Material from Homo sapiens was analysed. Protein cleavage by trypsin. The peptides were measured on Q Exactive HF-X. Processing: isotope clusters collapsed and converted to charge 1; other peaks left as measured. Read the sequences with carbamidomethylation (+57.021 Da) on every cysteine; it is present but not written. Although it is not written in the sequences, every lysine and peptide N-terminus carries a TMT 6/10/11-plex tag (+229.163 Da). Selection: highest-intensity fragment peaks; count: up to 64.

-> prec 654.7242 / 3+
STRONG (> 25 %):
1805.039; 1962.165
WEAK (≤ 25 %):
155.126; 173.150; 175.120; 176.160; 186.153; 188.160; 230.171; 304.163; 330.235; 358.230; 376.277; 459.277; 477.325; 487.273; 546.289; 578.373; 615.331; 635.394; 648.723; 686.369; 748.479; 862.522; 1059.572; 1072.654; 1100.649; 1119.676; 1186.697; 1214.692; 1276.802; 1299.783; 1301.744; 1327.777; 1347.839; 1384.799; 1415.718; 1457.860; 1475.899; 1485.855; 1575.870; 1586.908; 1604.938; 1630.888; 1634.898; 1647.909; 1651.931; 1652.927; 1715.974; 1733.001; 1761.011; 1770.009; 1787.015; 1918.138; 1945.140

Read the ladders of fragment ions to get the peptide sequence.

Precursor at m/z 654.7242 and 3+, hence neutral mass 1961.151 Da.

Reading the y ions from the C-terminus, with water plus a proton (19.018) as the start:
y1 376.277: +357.259 = K(+229.16)
y2 477.325: +101.048 = T
y3 578.373: +101.048 = T
y4 635.394: +57.021 = G
y5 748.479: +113.085 = L/I
y6 862.522: +114.043 = N
y8 1276.802: +414.280 = perhaps G + K(+229.16) (order unknown)
y9 1347.839: +71.037 = A
y10 1475.899: +128.060 = Q
y11 1604.938: +129.039 = E
Last y ion to whole peptide (MH+): 357.22 = Q with the terminal +229.16

In the b series, reading runs from the N-terminus and begins at a proton (1.007):
b1 358.230: +357.223 = Q with the terminal +229.16
b2 487.273: +129.043 = E
b3 615.331: +128.058 = Q
b4 686.369: +71.038 = A
b6 1100.649: +414.280 = perhaps G + K(+229.16) (order unknown)
b7 1214.692: +114.043 = N
b8 1327.777: +113.085 = L/I
b9 1384.799: +57.022 = G
b10 1485.855: +101.056 = T
b11 1586.908: +101.053 = T
Difference between MH+ less water and the last b ion: 357.24 = K(+229.16)

Result: QEQA[414.280 Da]NLGTTK, incomplete where a mass is shown. Each L may be isoleucine.

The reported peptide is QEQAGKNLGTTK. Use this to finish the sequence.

The gap of 414.280 is GK(tmt), calculated 414.279.
Calculated mass 1961.151 Da; observed 1961.151 Da.

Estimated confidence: 99%
Assigned peaks: 230.17 -> whole tag, 330.24 -> a1, 358.23 -> b1, 376.28 -> y1, 459.28 -> a2, 477.33 -> y2, 487.27 -> b2, 578.37 -> y3, 615.33 -> b3, 635.39 -> y4, 648.72 -> precursor-H2O+++, 686.37 -> b4, 748.48 -> y5, 862.52 -> y6, 1072.65 -> a6, 1100.65 -> b6, 1186.70 -> a7, 1214.69 -> b7, 1276.80 -> y8, 1299.78 -> a8, 1327.78 -> b8, 1347.84 -> y9, 1384.80 -> b9, 1457.86 -> a10, 1475.90 -> y10, 1485.86 -> b10, 1586.91 -> b11, 1604.94 -> y11, 1962.17 -> precursor